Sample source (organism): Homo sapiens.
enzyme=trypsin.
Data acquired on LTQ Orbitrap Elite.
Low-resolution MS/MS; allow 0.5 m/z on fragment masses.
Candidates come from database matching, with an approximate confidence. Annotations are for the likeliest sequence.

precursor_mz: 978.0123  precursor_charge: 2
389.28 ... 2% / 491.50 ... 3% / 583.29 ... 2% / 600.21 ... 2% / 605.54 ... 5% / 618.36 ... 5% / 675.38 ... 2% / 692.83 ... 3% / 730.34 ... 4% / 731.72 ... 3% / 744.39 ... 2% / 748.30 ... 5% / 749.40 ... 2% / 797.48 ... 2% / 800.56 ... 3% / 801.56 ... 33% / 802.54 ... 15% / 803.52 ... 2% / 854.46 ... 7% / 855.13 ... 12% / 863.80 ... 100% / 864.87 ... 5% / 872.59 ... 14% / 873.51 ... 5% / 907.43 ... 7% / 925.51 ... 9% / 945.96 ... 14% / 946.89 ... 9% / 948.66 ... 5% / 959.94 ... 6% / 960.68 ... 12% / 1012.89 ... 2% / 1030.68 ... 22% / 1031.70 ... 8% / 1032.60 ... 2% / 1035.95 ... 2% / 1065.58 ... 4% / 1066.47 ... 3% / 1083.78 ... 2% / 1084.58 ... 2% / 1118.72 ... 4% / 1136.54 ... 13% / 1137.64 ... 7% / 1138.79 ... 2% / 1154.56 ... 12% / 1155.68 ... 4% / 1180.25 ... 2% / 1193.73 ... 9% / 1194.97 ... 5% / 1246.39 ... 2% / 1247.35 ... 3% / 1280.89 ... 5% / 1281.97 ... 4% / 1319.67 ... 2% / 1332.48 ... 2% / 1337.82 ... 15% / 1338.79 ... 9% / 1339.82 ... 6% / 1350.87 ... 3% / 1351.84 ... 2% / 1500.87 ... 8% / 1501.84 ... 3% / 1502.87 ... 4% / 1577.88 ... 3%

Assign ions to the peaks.
491.50: y4+ | 605.54: y5+ | 618.36: b6+ | 675.38: b7+ | 744.39: b8-H2O+ | 801.56: y7+ | 802.54: y7+ isotope | 863.80: y16++ | 872.59: y8+ | 873.51: y8+ isotope | 907.43: b9-H2O+ | 925.51: b9+ | 1030.68: y10+ | 1031.70: y10+ isotope | 1065.58: b11-H2O+ | 1136.54: b12-H2O+ | 1154.56: b12+ | 1155.68: b12+ isotope | 1193.73: y11+ | 1280.89: y12+ | 1281.97: y12+ isotope | 1337.82: y13+ | 1338.79: y13+ isotope | 1500.87: y14+ | 1501.84: y14+ isotope | 1577.88: b16+

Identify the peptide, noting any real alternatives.
TGAPQYGSYGTAPVNLNIK(+4), very high, 99%

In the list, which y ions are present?
y4, y5, y7, y8, y10, y11, y12, y13, y14 and y16.